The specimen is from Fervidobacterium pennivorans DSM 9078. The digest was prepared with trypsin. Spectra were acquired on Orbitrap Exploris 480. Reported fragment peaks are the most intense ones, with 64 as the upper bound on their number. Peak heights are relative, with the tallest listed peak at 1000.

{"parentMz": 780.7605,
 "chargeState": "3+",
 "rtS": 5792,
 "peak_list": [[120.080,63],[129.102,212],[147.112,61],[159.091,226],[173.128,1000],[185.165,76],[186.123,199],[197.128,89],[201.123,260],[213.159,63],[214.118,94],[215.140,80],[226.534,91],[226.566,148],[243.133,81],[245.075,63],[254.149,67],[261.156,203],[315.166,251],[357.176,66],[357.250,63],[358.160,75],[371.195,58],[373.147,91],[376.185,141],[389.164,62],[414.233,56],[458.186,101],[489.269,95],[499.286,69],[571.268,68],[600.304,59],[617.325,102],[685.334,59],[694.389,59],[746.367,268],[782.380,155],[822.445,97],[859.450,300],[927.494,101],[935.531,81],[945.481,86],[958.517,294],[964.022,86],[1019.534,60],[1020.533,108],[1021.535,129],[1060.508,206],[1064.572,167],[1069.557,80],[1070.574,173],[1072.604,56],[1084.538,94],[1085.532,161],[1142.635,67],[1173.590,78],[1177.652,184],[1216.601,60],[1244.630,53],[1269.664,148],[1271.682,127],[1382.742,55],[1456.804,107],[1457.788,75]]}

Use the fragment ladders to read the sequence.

With a charge of 3+, the precursor at m/z 780.7605 amounts to 2339.260 Da as a neutral molecule.

y series, read from the C-terminus, beginning at water plus a proton (19.018):
y1 147.112: +128.094 = K
y2 261.156: +114.044 = N
y3 376.185: +115.029 = D
y4 489.269: +113.084 = L/I
y5 617.325: +128.056 = Q
y6 746.367: +129.042 = E
y7 859.450: +113.083 = L/I
y8 958.517: +99.067 = V
y10 1142.635: +184.118 = perhaps A + L/I (order unknown)
y11 1271.682: +129.047 = E
y13 1456.804: +185.122 = perhaps G + K (order unknown)
How far from the last y ion to MH+? 883.46 = residues not identified by this step

Start at 1.007 (a proton) and follow the b series from the N-terminus:
b2 201.123: +200.116 = perhaps L/I + S, or T + V (order unknown)
b3 315.166: +114.043 = N
b4 414.233: +99.067 = V
b? 1269.664: +855.431 = residues not identified by this step
b? 1382.742: +113.078 = L/I

b 414.233 plus y 1456.804 differs from the neutral mass plus two protons by 470.24 = residues not identified by this step
b 1269.664 plus y 1142.635 differs from the neutral mass plus two protons by 71.02 = A

Together the steps give <200.116>NV<470.24><185.122>EALVLEQLDNK, with each open stretch written as its mass. Leu and Ile weigh the same, so both are written L.

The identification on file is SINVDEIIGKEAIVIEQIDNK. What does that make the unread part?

- SI: calculated 200.116, observed 200.116
- DEII: calculated 470.238, observed 470.24
- GK: calculated 185.116, observed 185.122
Whole peptide: calculated 2339.258 Da, measured 2339.260.

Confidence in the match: high
What each peak is:
- y1+ +K, 147.112
- y2+ +N, 261.156
- y3+ +D, 376.185
- y4+ +I, 489.269
- y5+ +Q, 617.325
- y6+ +E, 746.367
- y7+ +I, 859.450
- y8+ +V, 958.517
- y10+ +AI, 1142.635
- y11+ +E, 1271.682
- y13+ +GK, 1456.804
- y17++, 964.022
- y19++ +NV, 1070.574
- b2+ +SI, 201.123
- b3+ +N, 315.166
- b4+ +V, 414.233
- b12+, 1269.664
- b13+ +I, 1382.742
- y1-H2O+, 129.102
- y5-NH3+, 600.304
- a2+, 173.128
- internal IV-CO, 185.165
- internal GK, 186.123
- internal IV, 213.159
- internal NV, 214.118
- internal EI, 243.133
- internal DE, 245.075
- internal QID, 357.176
- internal DEI, 358.160
- internal IEQ, 371.195
- internal NVDE, 458.186
Another precursor seems to contribute: LTGIIEIQFGTTIR [z=2] - b2+ 215.140, y6+ 694.389, y7+ 822.445, y8+ 935.531, y9+ 1064.572, b10+ 1072.604, y10+ 1177.652